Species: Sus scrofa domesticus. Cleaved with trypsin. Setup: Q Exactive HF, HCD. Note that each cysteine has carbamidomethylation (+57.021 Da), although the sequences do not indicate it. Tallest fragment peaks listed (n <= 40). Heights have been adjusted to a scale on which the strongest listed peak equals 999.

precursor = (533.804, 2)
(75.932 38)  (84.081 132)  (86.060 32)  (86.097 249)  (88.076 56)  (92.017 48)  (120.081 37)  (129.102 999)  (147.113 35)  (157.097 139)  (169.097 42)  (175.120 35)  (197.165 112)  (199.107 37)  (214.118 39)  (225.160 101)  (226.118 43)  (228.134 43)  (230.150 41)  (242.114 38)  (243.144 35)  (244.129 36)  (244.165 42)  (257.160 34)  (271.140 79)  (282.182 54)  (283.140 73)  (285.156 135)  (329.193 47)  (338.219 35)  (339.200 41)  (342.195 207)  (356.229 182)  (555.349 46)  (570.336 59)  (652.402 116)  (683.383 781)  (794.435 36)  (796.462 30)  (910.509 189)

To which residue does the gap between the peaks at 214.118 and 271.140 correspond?
Gap of 57.022 observed, consistent with residue mass 57.021 for glycine (G).

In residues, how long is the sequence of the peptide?
Number of residues: 12.

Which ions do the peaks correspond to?
- 175.120: y1+ +R
- 329.193: y3+ +GP
- 570.336: y6+ +GAL
- 683.383: y7+ +P[Oxidation]
- 342.195: y7++
- 796.462: y8+ +L
- 910.509: y10+ +GG
- 157.097: b2+ +GV
- 214.118: b3+ +G
- 271.140: b4+ +G
- 129.102: a2+
- 243.144: a4+
- 228.134: internal GGL
- 242.114: internal P[Oxidation]GA
- 339.200: internal ALGP
- 86.097: immonium L/I

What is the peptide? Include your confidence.
1) GVGGLP[Oxidation]GALGPR	0.90

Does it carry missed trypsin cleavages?
Missed sites: 0.

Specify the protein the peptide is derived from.
Collagen type VIII alpha 1 chain (COL8A1, A0A8D1NCJ8), residues 378 to 389 (not unique: other genes encoding it, 2).

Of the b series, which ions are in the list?
b2, b3 and b4.

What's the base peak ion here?
The signal at m/z 129.102 is annotated a2+: the first 2 residues (GV), charge 1+, minus CO.